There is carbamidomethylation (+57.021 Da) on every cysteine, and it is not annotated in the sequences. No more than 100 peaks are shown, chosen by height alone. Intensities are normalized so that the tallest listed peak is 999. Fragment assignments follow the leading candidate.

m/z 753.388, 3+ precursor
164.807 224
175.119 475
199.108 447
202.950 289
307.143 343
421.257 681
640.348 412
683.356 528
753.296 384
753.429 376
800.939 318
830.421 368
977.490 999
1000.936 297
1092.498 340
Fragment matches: 175.119 (y1 +R), 421.257 (y3 +FV), 683.356 (y5 +FD), 830.421 (y6 +F), 977.490 (y7 +F)
Hits:
#1 IADKVLSVPENDFFFDFVR, probability 45%
#2 IADKVISVPENDFFFDFVR, probability 45%
I/L variants: identical fragment masses.
Observed mass: 2257.142 Da

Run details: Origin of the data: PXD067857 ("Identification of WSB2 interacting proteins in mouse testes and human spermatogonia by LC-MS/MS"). Organisms in this study: Homo sapiens and Mus musculus. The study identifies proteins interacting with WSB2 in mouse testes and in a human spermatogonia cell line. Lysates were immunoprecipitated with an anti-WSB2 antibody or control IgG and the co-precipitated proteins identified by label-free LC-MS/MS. The sample: material: testis lysate; treatment: control IgG pull-down. Protease used: trypsin. For these measurements the instrument was Orbitrap Fusion Lumos. Fragment m/z values are singly charged equivalents where a charge could be assigned, and as recorded otherwise.